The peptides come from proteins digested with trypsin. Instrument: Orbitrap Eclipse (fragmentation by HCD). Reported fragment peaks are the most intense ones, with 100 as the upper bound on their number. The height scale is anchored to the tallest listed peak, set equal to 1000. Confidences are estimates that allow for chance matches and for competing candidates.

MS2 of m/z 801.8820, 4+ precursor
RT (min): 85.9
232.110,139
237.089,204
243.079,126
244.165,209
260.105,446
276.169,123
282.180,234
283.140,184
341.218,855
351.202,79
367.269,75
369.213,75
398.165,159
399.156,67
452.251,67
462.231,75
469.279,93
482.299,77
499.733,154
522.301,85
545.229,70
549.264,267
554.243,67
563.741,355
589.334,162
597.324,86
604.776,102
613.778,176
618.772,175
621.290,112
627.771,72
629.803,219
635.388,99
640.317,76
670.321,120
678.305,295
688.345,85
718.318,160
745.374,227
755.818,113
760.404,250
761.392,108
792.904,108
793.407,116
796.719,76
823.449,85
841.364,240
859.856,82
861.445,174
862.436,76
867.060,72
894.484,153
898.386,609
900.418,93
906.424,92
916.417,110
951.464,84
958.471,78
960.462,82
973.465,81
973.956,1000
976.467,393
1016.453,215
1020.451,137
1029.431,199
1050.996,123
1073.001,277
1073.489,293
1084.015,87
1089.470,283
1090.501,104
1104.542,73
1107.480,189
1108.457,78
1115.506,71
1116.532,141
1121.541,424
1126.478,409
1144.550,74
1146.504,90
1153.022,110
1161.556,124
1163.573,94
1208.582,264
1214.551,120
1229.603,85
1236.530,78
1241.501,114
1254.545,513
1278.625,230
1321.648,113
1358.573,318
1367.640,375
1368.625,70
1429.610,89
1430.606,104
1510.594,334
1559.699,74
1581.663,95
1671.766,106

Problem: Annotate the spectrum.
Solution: 244.17 (y2), 276.17 (b2), 283.14 (int(PGQ)), 341.22 (y3), 398.17 (int(DPGQ)), 452.25 (y4-NH3), 469.28 (y4), 589.33 (b5), 597.32 (y5), 621.29 (y11-NH3++), 629.80 (y11++), 678.31 (y12-H2O++), 718.32 (int(PRSDFD)), 760.40 (y6), 861.45 (y7), 958.47 (y8-H2O), 973.96 (b17++), 976.47 (y8), 1051.00 (b19++), 1104.54 (y9), 1116.53 (b10), 1144.55 (y10-NH3), 1161.56 (y10), 1214.55 (b22-NH3++), 1229.60 (b11), 1368.63 (b24++)

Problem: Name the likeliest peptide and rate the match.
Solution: FKLEAPDADELPRSDFDPGQDTYQQPPK, 99%
Probable co-eluting peptide: VC(cam)ISILHAPGDDPMGYESSAER (3+, m/z 802.03): 260.11 (b2), 462.23 (y4), 549.26 (y5), 823.45 (b7), 841.36 (y7), 894.48 (b8), 898.39 (y8), 1029.43 (y9), 1126.48 (y10), 1241.50 (y11)